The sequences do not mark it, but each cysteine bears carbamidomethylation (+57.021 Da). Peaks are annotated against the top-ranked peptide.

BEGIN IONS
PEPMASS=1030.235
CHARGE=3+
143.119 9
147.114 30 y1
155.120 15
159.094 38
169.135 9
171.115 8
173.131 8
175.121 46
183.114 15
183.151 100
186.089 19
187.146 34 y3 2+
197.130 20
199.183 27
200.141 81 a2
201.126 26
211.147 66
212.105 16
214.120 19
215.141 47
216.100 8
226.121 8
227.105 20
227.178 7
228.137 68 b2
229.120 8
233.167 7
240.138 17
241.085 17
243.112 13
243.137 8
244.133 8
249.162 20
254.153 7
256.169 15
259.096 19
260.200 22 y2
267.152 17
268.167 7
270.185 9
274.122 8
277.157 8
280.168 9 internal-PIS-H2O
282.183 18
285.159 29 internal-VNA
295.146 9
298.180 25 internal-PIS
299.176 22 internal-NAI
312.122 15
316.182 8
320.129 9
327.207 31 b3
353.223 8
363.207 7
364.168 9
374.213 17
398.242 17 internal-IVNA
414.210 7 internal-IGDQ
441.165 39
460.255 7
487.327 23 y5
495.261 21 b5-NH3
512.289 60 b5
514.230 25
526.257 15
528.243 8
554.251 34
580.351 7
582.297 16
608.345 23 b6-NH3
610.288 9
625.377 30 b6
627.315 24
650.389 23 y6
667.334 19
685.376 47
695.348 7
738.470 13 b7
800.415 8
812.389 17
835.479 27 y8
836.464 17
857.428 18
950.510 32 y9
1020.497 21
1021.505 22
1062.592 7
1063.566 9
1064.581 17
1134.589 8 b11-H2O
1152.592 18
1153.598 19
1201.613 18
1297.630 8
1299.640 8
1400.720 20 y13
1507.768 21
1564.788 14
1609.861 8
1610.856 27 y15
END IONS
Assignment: NIVNAIIGDQNVILPISSYIN(+0.98)GQYGGLIK selected as M+1, probability 45% or NIVNAIIGDQN(+0.98)VILPISSYIN(+0.98)GQYGGLIK, probability 35% or NIVNAIIGDQ(+0.98)NVILPISSYIN(+0.98)GQYGGLIK, probability 10% or something unlisted, probability 10%

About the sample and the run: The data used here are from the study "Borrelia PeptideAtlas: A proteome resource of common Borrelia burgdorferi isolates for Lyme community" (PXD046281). The biological source of the sample is Borreliella burgdorferi. Sample conditions: strain: B31; time: stationary phase; method: Q Exactive.